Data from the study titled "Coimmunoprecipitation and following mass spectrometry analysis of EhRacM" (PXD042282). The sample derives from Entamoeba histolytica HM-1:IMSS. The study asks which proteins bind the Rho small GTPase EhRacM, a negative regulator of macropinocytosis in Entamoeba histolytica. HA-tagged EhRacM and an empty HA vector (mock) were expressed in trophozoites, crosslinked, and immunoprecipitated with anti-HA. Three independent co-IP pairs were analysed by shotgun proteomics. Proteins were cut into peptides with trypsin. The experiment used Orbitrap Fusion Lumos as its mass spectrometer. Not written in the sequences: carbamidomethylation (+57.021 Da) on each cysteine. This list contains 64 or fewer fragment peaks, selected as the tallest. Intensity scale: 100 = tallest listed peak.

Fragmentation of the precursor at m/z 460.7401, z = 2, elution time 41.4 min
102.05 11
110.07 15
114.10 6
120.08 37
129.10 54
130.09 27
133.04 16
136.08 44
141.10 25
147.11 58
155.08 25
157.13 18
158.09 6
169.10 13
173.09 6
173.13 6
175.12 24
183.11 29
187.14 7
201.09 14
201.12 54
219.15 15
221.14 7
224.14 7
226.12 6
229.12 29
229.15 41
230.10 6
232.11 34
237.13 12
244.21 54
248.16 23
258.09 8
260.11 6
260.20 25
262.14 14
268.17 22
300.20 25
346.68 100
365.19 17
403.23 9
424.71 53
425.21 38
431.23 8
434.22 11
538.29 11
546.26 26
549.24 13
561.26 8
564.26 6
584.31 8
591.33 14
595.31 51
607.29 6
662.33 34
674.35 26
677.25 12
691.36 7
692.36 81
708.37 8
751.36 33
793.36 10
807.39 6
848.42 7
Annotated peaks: y1 147.11; y2 262.14; y3 425.21; y4 538.29; y5 595.31; y6 692.36; y6^2 346.68; y7 807.39; b2 229.12; y1-H2O 129.10; y1-NH3 130.09; y6-H2O 674.35; a2 201.12; internal PGI 268.17; internal PGIY 431.23; internal PGIYD 546.26; Y immonium 136.08
Top candidate: LDPGIYDK (99%)
Molecular formula: C42H65N9O14
Intensity explained: 45%
Cleavages seen: 7 of 7
Protein: RuvB-like helicase (EHI_040360, C4M2G5)
Position in protein: 172-179
Organism: Entamoeba histolytica
Precursor neutral mass: 919.466 Da